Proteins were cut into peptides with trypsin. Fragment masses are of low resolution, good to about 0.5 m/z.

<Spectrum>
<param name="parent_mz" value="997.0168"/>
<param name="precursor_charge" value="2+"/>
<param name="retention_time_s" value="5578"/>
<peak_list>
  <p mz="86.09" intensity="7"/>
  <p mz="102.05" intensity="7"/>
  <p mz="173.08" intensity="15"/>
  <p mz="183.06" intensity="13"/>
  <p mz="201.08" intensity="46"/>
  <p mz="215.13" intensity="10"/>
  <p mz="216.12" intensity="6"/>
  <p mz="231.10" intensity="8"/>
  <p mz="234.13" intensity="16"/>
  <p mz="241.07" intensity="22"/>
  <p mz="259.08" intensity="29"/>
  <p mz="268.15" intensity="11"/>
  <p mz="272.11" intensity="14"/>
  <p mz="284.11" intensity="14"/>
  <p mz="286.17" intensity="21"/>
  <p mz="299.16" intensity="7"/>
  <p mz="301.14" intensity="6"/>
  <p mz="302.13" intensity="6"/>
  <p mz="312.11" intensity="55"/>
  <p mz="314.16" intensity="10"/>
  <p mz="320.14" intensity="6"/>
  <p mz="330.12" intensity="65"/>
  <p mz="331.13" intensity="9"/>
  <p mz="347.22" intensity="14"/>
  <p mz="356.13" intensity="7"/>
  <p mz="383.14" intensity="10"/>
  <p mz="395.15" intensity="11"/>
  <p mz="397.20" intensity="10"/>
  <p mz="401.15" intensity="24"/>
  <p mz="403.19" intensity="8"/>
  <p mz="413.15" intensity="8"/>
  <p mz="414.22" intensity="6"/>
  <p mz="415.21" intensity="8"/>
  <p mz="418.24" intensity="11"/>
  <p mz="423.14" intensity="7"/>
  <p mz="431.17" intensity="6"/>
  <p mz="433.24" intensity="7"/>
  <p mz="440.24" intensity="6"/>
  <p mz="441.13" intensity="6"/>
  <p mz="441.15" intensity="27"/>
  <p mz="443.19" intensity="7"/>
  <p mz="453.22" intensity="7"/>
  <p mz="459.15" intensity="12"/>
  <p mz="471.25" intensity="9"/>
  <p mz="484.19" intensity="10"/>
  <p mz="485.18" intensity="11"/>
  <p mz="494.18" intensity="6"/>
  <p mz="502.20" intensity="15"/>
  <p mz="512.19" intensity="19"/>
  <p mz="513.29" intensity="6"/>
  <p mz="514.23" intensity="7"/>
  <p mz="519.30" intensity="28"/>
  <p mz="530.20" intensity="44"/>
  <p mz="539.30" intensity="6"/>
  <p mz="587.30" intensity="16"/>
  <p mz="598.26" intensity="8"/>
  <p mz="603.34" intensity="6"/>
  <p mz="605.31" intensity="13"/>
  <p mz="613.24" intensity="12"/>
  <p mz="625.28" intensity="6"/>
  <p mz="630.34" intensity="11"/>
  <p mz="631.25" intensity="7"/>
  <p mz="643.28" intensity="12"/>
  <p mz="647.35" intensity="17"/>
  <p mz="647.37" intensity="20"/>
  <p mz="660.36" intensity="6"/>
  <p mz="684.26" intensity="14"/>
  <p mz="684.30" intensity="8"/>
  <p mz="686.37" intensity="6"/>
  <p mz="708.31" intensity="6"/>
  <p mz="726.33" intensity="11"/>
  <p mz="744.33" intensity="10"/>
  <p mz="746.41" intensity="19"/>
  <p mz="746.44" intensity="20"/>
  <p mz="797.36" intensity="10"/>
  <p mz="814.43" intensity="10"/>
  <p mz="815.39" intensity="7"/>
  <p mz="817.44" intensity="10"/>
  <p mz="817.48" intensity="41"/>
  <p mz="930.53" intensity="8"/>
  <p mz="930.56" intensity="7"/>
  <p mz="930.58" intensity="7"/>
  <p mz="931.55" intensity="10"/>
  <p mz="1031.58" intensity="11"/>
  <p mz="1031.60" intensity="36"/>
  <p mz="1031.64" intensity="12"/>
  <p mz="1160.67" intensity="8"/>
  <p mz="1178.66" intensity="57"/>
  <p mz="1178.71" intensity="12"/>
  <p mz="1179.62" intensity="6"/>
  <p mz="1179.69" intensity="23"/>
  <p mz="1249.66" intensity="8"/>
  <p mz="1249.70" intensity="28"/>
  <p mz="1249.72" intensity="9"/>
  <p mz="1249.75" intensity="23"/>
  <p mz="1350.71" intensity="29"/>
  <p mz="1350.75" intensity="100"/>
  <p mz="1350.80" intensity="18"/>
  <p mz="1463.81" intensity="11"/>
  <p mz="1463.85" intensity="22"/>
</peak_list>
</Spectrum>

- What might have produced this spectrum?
  EAEEAVNAFTLAVETALSK (90%)

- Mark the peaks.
  y2 = 234.13; y3 = 347.22; y4 = 418.24; y5 = 519.30; y9 = 931.55; y11 = 1179.69; y14 = 1463.85; b2 = 201.08; b3 = 330.12; b4 = 459.15; b5 = 530.20; b8 = 814.43; y6-H2O = 630.34; b2-H2O = 183.06; b3-H2O = 312.11; b4-H2O = 441.15; b5-H2O = 512.19; b7-NH3 = 726.33; b8-NH3 = 797.36; a1 = 102.05; a2 = 173.08; a3 = 302.13; a4 = 431.17; a5 = 502.20; imm(L/I) = 86.09; b5-H2O M+1 = 513.29